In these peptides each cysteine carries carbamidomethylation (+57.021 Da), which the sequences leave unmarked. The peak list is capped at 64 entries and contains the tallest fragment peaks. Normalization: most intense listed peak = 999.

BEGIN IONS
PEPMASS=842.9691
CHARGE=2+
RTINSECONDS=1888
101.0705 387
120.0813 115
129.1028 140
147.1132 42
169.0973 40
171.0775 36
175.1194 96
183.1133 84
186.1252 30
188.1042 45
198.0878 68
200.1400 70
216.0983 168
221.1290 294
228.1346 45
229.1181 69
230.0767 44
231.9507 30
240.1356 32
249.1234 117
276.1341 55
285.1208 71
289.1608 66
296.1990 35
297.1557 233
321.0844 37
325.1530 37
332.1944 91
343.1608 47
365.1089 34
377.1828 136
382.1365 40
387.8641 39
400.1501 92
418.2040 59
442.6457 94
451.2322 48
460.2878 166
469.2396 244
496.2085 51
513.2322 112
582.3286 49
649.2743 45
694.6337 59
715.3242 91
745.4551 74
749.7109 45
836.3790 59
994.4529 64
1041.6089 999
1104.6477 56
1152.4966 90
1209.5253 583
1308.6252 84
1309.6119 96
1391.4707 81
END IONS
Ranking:
#1 IDNTSLPAQTAIKGQK [very likely, 90%]
PTMs: none
Formula: C72H125N21O25
Monoisotopic mass: 1683.9155 Da
Error: +4.8 ppm
Matched intensity: 43%
Bond coverage: 7 of 15
Stretches of unproven order: I1-D2, T4-L6, P7-Q9, T10-I12, G14-Q15
Interpreted peaks: 101.0705 is imm Q | 129.1028 is y1-H2O+ | 147.1132 is y1+ | 229.1181 is b2+ | 297.1557 is int. PAQ | 325.1530 is b3-H2O+ | 332.1944 is y3+ | 343.1608 is b3+ | 460.2878 is y4+ | 469.2396 is int. PAQTA | 513.2322 is b5-H2O+ | 582.3286 is int. PAQTAI | 745.4551 is y7+ | 1041.6089 is y10+

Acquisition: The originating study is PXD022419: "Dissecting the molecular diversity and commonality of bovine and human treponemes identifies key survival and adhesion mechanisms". Experimental condition: material: cell pellet. For digestion, trypsin was used. MS used: Q Exactive.